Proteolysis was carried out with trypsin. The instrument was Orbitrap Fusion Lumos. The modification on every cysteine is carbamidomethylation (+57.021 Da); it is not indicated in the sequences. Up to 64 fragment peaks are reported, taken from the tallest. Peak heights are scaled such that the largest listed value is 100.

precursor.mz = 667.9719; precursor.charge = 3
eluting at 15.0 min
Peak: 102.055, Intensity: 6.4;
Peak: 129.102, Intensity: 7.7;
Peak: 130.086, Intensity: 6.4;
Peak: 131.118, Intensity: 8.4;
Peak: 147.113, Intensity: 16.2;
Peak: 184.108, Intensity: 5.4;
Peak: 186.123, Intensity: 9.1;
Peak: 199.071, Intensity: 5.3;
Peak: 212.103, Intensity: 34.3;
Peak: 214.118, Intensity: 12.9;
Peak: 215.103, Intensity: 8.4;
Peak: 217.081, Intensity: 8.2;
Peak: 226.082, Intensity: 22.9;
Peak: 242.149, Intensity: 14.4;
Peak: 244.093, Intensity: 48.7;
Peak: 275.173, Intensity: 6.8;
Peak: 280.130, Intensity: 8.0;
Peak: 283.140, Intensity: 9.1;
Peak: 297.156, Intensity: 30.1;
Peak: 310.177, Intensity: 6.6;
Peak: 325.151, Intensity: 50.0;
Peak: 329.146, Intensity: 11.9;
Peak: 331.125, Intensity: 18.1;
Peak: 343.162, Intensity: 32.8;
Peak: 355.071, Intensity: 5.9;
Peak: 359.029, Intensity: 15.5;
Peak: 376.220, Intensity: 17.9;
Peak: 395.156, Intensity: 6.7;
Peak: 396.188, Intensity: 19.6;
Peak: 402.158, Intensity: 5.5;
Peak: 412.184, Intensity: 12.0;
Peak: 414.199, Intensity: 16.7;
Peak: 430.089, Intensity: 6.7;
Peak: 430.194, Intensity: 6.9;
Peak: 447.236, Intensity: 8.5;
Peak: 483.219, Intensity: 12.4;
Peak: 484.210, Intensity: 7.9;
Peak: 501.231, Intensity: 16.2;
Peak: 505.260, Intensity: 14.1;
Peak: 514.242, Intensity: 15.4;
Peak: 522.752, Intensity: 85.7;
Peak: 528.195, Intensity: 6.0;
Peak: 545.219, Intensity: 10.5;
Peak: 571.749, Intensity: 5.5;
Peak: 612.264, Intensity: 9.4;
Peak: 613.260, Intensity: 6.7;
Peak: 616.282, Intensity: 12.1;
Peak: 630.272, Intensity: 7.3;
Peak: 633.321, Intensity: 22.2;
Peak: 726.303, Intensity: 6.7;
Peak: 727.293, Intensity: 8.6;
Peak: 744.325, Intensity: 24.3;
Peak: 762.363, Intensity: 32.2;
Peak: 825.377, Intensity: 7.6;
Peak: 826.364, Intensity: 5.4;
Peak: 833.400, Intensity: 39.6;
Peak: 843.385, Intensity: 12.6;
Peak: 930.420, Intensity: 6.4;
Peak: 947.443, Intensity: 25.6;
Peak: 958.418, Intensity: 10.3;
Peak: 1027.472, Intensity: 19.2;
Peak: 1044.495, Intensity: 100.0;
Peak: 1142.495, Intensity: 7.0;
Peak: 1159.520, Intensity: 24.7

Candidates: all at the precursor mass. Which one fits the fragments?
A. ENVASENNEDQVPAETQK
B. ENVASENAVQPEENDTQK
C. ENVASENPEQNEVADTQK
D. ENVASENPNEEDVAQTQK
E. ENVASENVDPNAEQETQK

Candidate E, ENVASENVDPNAEQETQK. Compare the matched b and y ions: 10 for A, 9 for B, 9 for C, 9 for D and 18 for E.

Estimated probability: 99%
Annotated peaks: 1044.495 y9 | 522.752 y9++ | 325.151 b3-H2O | 244.093 b2 | 833.400 y7 | 212.103 int(PN) | 343.162 b3 | 762.363 y6 | 947.443 y8 | 1159.520 y10 | 226.082 b2-H2O | 633.321 y5 | 396.188 b4-H2O | 1027.472 y9-NH3 | 331.125 int(SEN) | 376.220 y3 | 414.199 b4 | 501.231 b5 | 147.113 y1 | 514.242 y9-NH3++ | 505.260 y4 | 214.118 int(NV) | 843.385 b8 | 483.219 b5-H2O | 412.184 int(PNAE) | 329.146 int(NVD) | 958.418 b9 | 612.264 b6-H2O | 283.140 int(PNA) | 186.123 int(NV-CO) | 727.293 b7-NH3 | 215.103 int(VD) | 217.081 int(SE) | 129.102 y1-H2O | 825.377 b8-H2O | 630.272 b6 | 1142.495 y10-NH3 | 430.194 int(SENV) | 275.173 y2 | 726.303 b7-H2O | 130.086 y1-NH3 | 930.420 y8-NH3 | 102.055 a1 | 571.749 y10-NH3++ | 184.108 int(PN-CO) | 826.364 b8-NH3 | 199.071 int(SE-H2O)